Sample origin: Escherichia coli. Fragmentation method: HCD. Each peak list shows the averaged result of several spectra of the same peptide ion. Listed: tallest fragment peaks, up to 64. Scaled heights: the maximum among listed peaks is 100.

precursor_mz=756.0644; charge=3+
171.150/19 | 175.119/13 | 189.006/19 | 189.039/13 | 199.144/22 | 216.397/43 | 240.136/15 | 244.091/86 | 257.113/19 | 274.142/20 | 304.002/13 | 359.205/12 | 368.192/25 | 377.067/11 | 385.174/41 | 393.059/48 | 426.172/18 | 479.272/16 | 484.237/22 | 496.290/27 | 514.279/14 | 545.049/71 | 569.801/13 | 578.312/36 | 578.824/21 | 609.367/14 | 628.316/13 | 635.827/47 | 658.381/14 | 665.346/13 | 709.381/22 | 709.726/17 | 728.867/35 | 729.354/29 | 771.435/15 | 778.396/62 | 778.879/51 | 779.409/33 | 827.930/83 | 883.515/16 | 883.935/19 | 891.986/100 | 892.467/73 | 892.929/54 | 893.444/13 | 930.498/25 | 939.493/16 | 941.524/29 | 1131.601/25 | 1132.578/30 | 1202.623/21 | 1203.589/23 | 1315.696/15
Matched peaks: 175.119: y_1+ +R | 514.279: y_9++ | 578.312: y_10++ +Q | 635.827: y_11++ +D | 728.867: y_13++ +AD | 778.396: y_14++ +V | 827.930: y_15++ +V | 891.986: y_16++ +K | 941.524: y_17++ +V | 257.113: b_2+ +(ac)-VD | 385.174: b_3+ +Q | 484.237: b_4+ +V | 771.435: y_6-NH3+ | 939.493: y_8-NH3+ | 569.801: y_10-NH3++ | 240.136: int. APA | 368.192: int. QAPA | 578.824: y_10++ iso1
Peptide call: (ac)-VDQVKVVADDQAPAEQSLRR (prob. 99%)
PTMs: acetylation on the N-terminus
Chemical formula: C95H160N30O34
Calculated mass: 2265.1713 Da
Matched intensity: 39%
Backbone bonds with an ion: 10 of 19
Taxon: Escherichia coli
Order not shown by the fragments: V1-D2, A8-D9, A12-R19